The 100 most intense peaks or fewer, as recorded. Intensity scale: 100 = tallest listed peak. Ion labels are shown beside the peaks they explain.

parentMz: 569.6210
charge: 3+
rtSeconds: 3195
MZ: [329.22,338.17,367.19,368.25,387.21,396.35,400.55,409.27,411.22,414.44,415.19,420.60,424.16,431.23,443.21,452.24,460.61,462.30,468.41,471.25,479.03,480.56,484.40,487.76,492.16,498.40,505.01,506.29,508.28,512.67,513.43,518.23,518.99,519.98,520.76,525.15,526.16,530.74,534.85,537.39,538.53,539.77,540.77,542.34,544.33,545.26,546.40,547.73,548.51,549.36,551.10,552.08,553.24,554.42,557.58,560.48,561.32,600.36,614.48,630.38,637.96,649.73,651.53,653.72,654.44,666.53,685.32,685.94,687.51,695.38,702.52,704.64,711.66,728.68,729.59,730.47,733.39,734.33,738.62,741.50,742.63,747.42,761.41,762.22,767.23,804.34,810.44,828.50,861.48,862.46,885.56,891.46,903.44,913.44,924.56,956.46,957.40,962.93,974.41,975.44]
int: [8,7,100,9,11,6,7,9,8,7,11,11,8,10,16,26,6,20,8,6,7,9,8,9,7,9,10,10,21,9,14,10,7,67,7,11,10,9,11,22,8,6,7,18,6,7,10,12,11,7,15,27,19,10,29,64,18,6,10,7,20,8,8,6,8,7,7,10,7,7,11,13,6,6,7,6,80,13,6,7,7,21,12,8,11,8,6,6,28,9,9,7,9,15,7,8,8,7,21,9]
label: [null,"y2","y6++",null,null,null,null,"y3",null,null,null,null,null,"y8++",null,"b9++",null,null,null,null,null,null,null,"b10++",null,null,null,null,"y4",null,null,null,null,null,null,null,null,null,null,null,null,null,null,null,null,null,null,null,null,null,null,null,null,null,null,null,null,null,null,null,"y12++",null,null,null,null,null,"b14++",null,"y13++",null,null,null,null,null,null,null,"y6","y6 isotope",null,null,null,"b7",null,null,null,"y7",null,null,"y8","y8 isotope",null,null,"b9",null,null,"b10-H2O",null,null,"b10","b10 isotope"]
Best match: EFGVEANVGAPQVAYR 99%
Modified residues: none
Calculated monoisotopic mass: 1705.8424 Da
Matched intensity: 32%
Backbone bonds with an ion: 9 of 15
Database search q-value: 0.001
Observed mass: 1705.841 Da

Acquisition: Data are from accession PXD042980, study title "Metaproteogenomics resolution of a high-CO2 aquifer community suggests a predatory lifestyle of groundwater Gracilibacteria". Filter protein extraction (SDS, sonication, TCA precipitation), SDS-PAGE with ten gel slices per lane, in-gel trypsin digestion; C18 nanoLC (82 min gradient) on LTQ Orbitrap Elite, CID top 20 DDA. Sample details: organism: groundwater microbial community; material: filtered groundwater biomass; setting: high-CO2 cold-water geyser groundwater; extract: SDS protein extract, in-gel tryptic digest. Digestion: trypsin. Note that the data were acquired on LTQ Orbitrap Elite with CID fragmentation. The fragment scans are low resolution (about ±0.5 m/z).